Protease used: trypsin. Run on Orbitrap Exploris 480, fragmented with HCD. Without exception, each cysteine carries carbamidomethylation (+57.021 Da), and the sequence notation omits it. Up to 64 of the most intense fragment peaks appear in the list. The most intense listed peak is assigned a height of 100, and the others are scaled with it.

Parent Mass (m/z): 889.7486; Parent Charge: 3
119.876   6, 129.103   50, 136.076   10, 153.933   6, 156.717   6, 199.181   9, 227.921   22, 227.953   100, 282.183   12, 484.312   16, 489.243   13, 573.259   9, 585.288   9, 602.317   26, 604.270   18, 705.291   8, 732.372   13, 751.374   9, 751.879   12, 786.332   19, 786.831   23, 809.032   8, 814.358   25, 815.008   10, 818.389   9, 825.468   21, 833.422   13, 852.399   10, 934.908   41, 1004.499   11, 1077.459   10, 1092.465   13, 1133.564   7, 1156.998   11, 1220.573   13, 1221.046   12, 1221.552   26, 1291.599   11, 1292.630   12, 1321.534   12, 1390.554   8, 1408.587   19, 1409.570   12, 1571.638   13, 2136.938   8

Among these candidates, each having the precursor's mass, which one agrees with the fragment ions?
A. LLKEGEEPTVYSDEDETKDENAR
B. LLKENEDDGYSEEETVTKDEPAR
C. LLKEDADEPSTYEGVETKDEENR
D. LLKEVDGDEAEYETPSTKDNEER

LLKEGEEPTVYSDEDETKDENAR, candidate A.

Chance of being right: 0.99
Annotation: {"136.076": "immonium Y", "199.181": "a2", "484.312": "b4", "489.243": "y4", "604.270": "y5", "732.372": "y6", "786.332": "y13^2", "786.831": "y13^2 isotope", "814.358": "y21^3", "833.422": "y7", "934.908": "y16^2", "1092.465": "y19^2", "1156.998": "y20^2", "1221.046": "y21^2", "1221.552": "y21^2 isotope", "1321.534": "y11", "1390.554": "y12-H2O", "1408.587": "y12", "1571.638": "y13"}